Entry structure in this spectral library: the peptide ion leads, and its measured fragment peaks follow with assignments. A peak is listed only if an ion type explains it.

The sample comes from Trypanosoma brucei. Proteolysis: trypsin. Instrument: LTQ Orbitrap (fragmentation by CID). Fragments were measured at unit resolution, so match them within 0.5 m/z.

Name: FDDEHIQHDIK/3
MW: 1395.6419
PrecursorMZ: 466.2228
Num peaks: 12
235.1 3 a2
260.1 14 y2
263.1 3 b2
377.2 2 y6^2
434.2 4 b7-H2O^2
510.3 5 y8^2
512.3 3 y4
560.4 10 b9-H2O^2
568.0 36 y9^2
569.4 100 b9^2
625.3 29 y10^2
626.1 17 b10^2
Confidence: 0.99

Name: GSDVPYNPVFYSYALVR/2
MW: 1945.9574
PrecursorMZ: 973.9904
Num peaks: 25
331.2 3 a4
359.3 4 b4
708.5 10 y6
709.4 5 y6+i
715.2 4 b7-H2O
716.1 9 b7-NH3
733.3 8 b7
795.0 100 y13^2
844.4 4 y14^2
871.4 6 y7
929.4 5 b9
1018.5 21 y8
1019.5 9 y8+i
1214.6 44 y10
1215.6 21 y10+i
1222.5 4 b11-NH3
1239.5 3 b11
1328.5 21 y11
1329.5 4 y11+i
1560.6 2 b14
1588.6 50 y13
1589.7 33 y13+i
1673.9 4 b15
1755.9 3 b16-NH3
1772.7 4 b16
Confidence: 0.99